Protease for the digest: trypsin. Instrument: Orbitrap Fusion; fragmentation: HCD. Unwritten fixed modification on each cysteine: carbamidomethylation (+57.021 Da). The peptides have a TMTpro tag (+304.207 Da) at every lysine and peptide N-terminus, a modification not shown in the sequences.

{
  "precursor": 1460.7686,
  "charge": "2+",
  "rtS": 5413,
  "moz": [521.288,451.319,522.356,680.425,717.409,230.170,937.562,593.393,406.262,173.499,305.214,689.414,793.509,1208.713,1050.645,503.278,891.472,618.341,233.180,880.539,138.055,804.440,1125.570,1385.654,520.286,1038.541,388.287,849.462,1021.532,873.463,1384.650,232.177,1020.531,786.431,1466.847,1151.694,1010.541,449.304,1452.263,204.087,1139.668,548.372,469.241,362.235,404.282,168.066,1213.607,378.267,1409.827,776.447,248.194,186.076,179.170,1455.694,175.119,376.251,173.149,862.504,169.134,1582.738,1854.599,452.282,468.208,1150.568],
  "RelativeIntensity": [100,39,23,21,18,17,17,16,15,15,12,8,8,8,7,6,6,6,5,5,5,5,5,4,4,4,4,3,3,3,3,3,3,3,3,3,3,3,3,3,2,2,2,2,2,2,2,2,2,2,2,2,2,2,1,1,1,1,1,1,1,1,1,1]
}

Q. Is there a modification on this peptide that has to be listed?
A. Nope.

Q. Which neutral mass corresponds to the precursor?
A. The value is 2919.523 Da, the product of (m/z − 1.00728) and 2.

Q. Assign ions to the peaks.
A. 451.319 = y1 +K | 522.356 = y2 +A | 593.393 = y3 +A | 680.425 = y4 +S | 793.509 = y5 +L | 880.539 = y6 +S | 937.562 = y7 +G | 1050.645 = y8 +L | 1151.694 = y9 +T | 1208.713 = y10 +G | 406.262 = b1 +T | 521.288 = b2 +D | 618.341 = b3 +P | 717.409 = b4 +V | 804.440 = b5 +S | 891.472 = b6 +S | 1038.541 = b7 +F | 1125.570 = b8 +S | 1384.650 = b11 +SGD | 1455.694 = b12 +A | 503.278 = b2-H2O | 786.431 = b5-H2O | 873.463 = b6-H2O | 1020.531 = b7-H2O | 378.267 = a1 | 689.414 = a4 | 776.447 = a5 | 1010.541 = a7 | 1452.263 = precursor-NH3^2+ | 305.214 = tag ion | 1021.532 = b7-H2O iso1 | 1385.654 = b11 iso1

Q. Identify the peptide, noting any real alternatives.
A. TDPVSSFSSGDAGSLGTLGSLSAAK, probability 99%

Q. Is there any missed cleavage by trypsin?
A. No site was missed.

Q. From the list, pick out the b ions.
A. b1, b2, b3, b4, b5, b6, b7, b8, b11 and b12.

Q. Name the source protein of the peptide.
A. G protein-regulated inducer of neurite outgrowth 1 (Gprin1, A0A8I6AJM0), residues 413 to 437.